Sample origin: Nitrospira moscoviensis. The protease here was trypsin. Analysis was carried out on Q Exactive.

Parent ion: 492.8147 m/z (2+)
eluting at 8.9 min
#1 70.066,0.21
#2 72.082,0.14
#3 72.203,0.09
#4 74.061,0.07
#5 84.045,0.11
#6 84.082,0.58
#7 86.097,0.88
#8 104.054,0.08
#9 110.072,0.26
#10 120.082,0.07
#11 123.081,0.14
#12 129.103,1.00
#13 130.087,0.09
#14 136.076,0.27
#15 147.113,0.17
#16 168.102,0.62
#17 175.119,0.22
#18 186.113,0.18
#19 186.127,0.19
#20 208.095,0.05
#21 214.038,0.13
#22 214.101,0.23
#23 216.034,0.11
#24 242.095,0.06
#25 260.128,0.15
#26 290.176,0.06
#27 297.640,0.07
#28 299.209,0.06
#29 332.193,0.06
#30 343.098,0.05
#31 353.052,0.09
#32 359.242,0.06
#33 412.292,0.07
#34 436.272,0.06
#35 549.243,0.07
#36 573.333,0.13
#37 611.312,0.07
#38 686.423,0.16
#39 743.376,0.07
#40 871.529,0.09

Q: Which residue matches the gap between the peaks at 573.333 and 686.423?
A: They sit 113.090 apart, and that matches leucine or isoleucine (L/I) (residue mass 113.084).

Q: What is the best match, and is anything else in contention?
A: IGKLLQGQK
Chance of being right: 99%

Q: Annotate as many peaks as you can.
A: immonium Q-NH3 (84.05), immonium K-NH3 (84.08), immonium L/I (86.10), y1-H2O (129.10), y1-NH3 (130.09), y1 (147.11), b3 (299.21), y3 (332.19), b4 (412.29), y8²⁺ (436.27), y5 (573.33), y6 (686.42), y8 (871.53)

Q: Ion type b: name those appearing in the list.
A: b3 and b4.

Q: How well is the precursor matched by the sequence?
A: theoretical_mz=492.8137; error=+2.1 ppm.

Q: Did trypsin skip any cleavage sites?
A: Yes, 1; the enzyme did not cut after K3.